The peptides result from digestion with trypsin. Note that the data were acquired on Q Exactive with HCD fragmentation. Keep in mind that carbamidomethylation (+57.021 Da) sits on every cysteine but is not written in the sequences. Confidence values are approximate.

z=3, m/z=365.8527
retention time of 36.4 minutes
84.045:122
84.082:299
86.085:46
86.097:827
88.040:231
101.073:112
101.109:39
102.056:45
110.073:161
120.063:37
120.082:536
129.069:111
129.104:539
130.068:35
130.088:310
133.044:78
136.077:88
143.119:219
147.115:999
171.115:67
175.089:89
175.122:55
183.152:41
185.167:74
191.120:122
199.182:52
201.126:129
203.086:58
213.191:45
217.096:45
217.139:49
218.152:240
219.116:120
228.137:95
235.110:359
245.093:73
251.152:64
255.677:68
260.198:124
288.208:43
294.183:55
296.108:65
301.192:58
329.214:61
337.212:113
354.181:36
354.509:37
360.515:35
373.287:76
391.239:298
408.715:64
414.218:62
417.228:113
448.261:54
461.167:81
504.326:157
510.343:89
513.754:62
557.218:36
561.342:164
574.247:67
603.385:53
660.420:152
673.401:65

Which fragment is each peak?
147.115 → y1 +K
260.198 → y2 +L
373.287 → y3 +L
510.343 → y4 +H
255.677 → y4^2
673.401 → y5 +Y
337.212 → y5^2
417.228 → y6^2 +C
129.104 → y1-H2O
130.088 → y1-NH3
408.715 → y6-NH3^2
245.093 → b2-H2O
88.040 → a1
235.110 → a2
251.152 → int. HL
414.218 → int. YHL
461.167 → int. CYH
84.082 → immonium K-NH3
86.097 → immonium L/I
101.109 → immonium K
110.073 → immonium H
120.082 → immonium F
133.044 → immonium C(cam)
136.077 → immonium Y

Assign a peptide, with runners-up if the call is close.
1. DFCYHLLK | 99%

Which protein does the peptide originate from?
Cytoplasmic FMR1-interacting protein 1 (CYFIP1, Q7L576), residues 1178 to 1185 (shared; other genes: 1).

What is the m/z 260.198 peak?
The ion observed at m/z 260.198 is y2. It represents the last 2 residues (LK), charge 1+.

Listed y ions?
y1, y2, y3, y4, y5 and y6.